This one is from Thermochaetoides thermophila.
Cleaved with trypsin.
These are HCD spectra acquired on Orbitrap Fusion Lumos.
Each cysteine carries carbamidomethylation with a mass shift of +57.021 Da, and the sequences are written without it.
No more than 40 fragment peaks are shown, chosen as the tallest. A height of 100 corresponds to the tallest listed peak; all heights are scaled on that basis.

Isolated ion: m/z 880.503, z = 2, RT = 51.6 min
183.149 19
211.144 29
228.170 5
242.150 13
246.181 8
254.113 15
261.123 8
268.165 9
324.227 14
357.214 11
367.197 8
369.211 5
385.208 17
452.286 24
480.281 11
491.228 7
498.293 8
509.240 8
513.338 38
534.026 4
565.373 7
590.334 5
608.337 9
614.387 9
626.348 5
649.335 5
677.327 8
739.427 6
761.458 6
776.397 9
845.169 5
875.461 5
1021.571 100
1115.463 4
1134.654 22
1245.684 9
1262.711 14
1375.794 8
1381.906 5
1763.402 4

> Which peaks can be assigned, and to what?
246.181	y2 +VK
513.338	y5 +PAV
614.387	y6 +T
761.458	y7 +F
1021.571	y9 +PY
1134.654	y10 +L
1262.711	y11 +Q
1375.794	y12 +L
385.208	b4
498.293	b5 +L
626.348	b6 +Q
739.427	b7 +L
228.170	y2-H2O
1245.684	y11-NH3
254.113	b3-H2O
367.197	b4-H2O
480.281	b5-H2O
608.337	b6-H2O
357.214	a4
183.149	PL-CO internal
211.144	PL internal
242.150	LQ internal
261.123	PY internal
268.165	PAV internal
324.227	PLL internal
369.211	TPAV internal
452.286	PLLQ internal
509.240	PYFT internal
565.373	PLLQL internal
677.327	PYFTPA internal

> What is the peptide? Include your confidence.
SSPLLQLPYFTPAVVK (confidence 99%)

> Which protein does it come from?
J domain-containing protein (CTHT_0070160, G0SHI7, Chaetomium thermophilum), residues 386 to 401.

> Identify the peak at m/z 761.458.
m/z 761.458 corresponds to y7, i.e. the last 7 residues (FTPAVVK), charge 1+.

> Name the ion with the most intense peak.
The peak at m/z 1021.571 comes from y9, that is, the last 9 residues (PYFTPAVVK), charge 1+.